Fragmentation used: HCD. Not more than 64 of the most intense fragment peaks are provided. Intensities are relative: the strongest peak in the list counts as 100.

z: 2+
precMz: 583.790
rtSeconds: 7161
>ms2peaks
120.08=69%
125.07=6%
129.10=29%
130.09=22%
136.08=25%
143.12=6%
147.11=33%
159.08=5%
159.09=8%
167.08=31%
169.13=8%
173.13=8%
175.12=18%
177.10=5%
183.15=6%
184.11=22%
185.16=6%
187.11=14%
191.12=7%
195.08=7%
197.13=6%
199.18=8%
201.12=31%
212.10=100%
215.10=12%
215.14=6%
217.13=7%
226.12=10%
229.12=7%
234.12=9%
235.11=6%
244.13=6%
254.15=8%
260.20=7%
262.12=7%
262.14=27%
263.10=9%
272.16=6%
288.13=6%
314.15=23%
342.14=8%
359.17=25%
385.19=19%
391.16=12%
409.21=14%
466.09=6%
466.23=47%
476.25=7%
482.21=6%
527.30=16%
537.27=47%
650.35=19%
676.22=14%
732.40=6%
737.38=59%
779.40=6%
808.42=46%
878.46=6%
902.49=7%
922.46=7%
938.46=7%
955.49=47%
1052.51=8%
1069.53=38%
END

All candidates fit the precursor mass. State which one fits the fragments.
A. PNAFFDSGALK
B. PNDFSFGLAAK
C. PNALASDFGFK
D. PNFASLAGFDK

The answer is D. The b and y ions that match come to 6 for A, 4 for B, 4 for C and 12 for D.

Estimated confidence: 90%
Fragment ions:
212.10  b2
120.08  imm. F
737.38  y7
537.27  y5
955.49  y9
466.23  y4
808.42  y8
1069.53  y10
147.11  y1
201.12  internal-SL
129.10  y1-H2O
262.14  y2
359.17  b3
130.09  y1-NH3
184.11  a2
650.35  y6
409.21  y3
391.16  internal-AGFD
234.12  internal-NF-CO
263.10  internal-FD
342.14  b3-NH3
173.13  internal-SL-CO
1052.51  y10-NH3
938.46  y9-NH3
195.08  b2-NH3
262.12  internal-NF
244.13  y2-H2O
235.11  internal-FD-CO
159.08  internal-AS